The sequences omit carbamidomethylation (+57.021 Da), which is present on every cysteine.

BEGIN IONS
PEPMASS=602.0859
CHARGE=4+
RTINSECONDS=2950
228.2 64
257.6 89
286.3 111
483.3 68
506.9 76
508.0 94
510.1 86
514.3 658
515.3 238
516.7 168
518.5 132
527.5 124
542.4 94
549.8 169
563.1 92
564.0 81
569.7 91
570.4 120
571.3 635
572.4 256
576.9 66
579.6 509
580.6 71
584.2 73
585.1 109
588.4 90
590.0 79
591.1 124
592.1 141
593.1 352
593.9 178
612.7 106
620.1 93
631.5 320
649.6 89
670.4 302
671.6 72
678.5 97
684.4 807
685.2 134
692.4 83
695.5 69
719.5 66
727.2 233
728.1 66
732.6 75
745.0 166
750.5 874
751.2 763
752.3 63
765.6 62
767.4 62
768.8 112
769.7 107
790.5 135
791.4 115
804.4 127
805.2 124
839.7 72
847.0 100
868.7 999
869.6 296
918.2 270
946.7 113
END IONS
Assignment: GVAQPLTERDREIAAQVGPELR
Reliability: 0.99
Mods: none; Theoretical neutral mass: 2404.2823 Da; Precursor error: +13.4 ppm; Bond coverage: 9 of 21; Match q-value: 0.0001; Neutral mass: 2404.314 Da; Order not shown by the fragments: G1-V2, P5-R11, I13-A15, P19-R22
Ions assigned: 228.2 is b3, 257.6 is y4 2+, 286.3 is y5 2+, 514.3 is y4, 515.3 is y4 iso1, 527.5 is y10 2+, 571.3 is y5, 572.4 is y5 iso1, 579.6 is b16 3+, 592.1 is y11 2+, 612.7 is b11 2+ or b17 3+, 631.5 is b18 3+, 670.4 is y6, 671.6 is y6 iso1, 684.4 is y18 3+, 750.5 is y20 3+, 804.4 is b15 2+, 868.7 is b16 2+, 918.2 is b17 2+, 946.7 is b18 2+

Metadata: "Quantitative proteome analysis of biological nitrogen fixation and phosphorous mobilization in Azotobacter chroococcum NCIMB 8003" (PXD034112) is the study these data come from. Experimental condition: organism: Azotobacter chroococcum; strain: NCIMB 8003; material: cells. Digestion: trypsin. The measurements used Orbitrap Fusion as the mass spectrometer and CID for fragmentation. Fragment masses are of low resolution, good to about 0.5 m/z.